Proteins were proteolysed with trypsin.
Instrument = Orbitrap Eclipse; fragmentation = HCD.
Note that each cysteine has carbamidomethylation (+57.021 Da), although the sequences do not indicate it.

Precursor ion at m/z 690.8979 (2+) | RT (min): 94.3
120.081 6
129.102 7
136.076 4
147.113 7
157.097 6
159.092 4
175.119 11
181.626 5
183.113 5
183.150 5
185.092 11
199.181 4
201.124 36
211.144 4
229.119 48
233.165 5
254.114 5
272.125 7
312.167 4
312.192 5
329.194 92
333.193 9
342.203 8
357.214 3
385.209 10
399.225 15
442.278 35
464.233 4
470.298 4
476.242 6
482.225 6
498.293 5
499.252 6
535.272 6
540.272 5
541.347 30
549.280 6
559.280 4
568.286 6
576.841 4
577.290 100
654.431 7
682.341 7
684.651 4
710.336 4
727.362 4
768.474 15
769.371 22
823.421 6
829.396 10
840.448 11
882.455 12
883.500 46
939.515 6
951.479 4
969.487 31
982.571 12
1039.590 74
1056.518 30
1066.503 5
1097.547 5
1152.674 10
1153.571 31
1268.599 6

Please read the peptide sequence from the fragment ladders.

A precursor at m/z 690.8979 with charge 2+ means a neutral mass of 1379.781 Da.

y series (read from the C-terminus; start 19.018, water plus a proton):
y1 175.119: +156.101 = R
y3 329.194: +154.075 = a gap consistent with G + P
y4 442.278: +113.084 = L/I
y5 541.347: +99.069 = V
y6 654.431: +113.084 = L/I
y7 768.474: +114.043 = N
y8 883.500: +115.026 = D
y9 982.571: +99.071 = V
y10 1039.590: +57.019 = G
y11 1152.674: +113.084 = L/I
The gap from the last y ion to the whole peptide (MH+) is 228.11, which corresponds to a gap consistent with D + L/I, or E + V

b series, read from the N-terminus, beginning at a proton (1.007):
b2 229.119: +228.112 = a gap consistent with D + L/I, or E + V, or M + P
b3 342.203: +113.084 = L/I
b4 399.225: +57.022 = G
b5 498.293: +99.068 = V
b7 727.362: +229.069 = a gap consistent with D + N
b8 840.448: +113.086 = L/I
b9 939.515: +99.067 = V

What the steps support is <gap 228.112>LGVDNLVL<gap 154.075>R; they leave the rest open. L stands for leucine or isoleucine, which have the same mass.

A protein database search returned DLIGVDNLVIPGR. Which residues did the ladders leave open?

DL weighs 228.111, for the gap of 228.112.
PG weighs 154.074, for the gap of 154.075.
The peptide's calculated mass is 1379.777 Da.

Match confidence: near certain
What each peak is:
- y1, 175.12
- y3, 329.19
- y4, 442.28
- y5, 541.35
- y6, 654.43
- y7, 768.47
- y8, 883.50
- y9, 982.57
- y10, 1039.59
- y11, 1152.67
- y11(2+), 576.84
- b2, 229.12
- b3, 342.20
- b4, 399.23
- b5, 498.29
- b7, 727.36
- b8, 840.45
- b9, 939.52
- y3-17, 312.17
- b7-17, 710.34
- b8-17, 823.42
- a2, 201.12
- a5, 470.30
- int(GV-28), 129.10
- int(GV), 157.10
- int(IP-28), 183.15
- int(IP), 211.14
- int(GVD), 272.13
- int(IGVD), 385.21
Likely also present: IDPSSLSFAMWK/2 at m/z 691.35, with y1 147.11, y2 333.19, y3 464.23, y4 535.27, y5 682.34, y6 769.37, y7 882.46, y8 969.49, y9 1056.52, y10 1153.57, y11 1268.60